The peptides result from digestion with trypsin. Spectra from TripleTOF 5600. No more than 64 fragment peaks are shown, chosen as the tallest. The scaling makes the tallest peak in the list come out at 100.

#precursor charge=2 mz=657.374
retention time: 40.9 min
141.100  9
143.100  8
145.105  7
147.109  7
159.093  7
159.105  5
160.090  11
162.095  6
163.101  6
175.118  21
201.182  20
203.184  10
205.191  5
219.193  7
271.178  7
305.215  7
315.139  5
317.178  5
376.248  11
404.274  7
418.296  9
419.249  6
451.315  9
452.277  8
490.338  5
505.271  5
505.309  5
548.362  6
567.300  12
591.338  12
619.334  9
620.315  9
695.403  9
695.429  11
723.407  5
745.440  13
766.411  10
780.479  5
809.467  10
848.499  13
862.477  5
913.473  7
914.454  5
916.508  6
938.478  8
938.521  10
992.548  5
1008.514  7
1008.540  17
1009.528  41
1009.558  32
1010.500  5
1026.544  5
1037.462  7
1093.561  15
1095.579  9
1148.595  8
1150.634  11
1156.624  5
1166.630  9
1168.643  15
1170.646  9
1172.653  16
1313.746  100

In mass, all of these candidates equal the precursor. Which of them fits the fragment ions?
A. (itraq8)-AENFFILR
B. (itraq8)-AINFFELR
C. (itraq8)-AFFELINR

A = (itraq8)-AENFFILR.

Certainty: very high, 99%
Identified fragments: 175.118: y1 | 548.362: y4 | 695.429: y5 | 809.467: y6 | 938.521: y7 | 376.248: b1 | 619.334: b3 | 766.411: b4 | 913.473: b5 | 1026.544: b6 | 271.178: y2-17 | 1008.540: b6-18 | 1009.528: b6-17 | 591.338: a3 | 1313.746: prec | 305.215: whole tag